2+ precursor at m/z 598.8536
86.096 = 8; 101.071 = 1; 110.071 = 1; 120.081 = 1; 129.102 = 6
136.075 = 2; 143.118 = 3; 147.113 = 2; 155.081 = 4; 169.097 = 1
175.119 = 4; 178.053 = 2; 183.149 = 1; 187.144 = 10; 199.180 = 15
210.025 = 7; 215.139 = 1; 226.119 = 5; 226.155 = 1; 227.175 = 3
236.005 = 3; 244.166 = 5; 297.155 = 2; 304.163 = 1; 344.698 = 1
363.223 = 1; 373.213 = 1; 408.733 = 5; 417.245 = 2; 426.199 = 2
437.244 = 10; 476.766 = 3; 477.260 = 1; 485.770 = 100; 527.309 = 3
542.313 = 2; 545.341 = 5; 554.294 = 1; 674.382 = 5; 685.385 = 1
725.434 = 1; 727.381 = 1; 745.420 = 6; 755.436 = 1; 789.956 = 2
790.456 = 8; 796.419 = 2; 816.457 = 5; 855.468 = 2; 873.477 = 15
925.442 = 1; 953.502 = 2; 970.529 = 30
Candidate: IIPGAAEKIER (confident, 99%)
PTMs: none
Molecular formula: C53H93N15O16
Precursor error: +0.1 ppm
Bond coverage: 10 of 10
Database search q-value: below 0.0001
Protein: Septin-2 (Septin2, P42208)
Position in protein: 67-77
Protein's organism: Mus musculus
Order not shown by the fragments: none
Ion assignments:
86.096: imm L/I
155.081: PG internal
175.119: y1+
199.180: a2+
226.119: PGA internal
227.175: b2+
297.155: PGAA internal
304.163: y2+
373.213: y6++
408.733: y7++
417.245: y3+
426.199: PGAAE internal
437.244: y8++
476.766: y9-H2O++
477.260: y9-NH3++
485.770: y9++
542.313: y10++
545.341: y4+
554.294: PGAAEK internal
674.382: y5+
745.420: y6+
816.457: y7+
855.468: y8-H2O+
873.477: y8+
953.502: y9-NH3+
970.529: y9+

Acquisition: Taxonomy: Mus musculus. Sample conditions: material: keratinocytes; genotype: Cre-inducible TurboID-MAP3K1 transgenic. Protein cleavage by trypsin. MS/MS on Orbitrap Eclipse, fragmentation by HCD.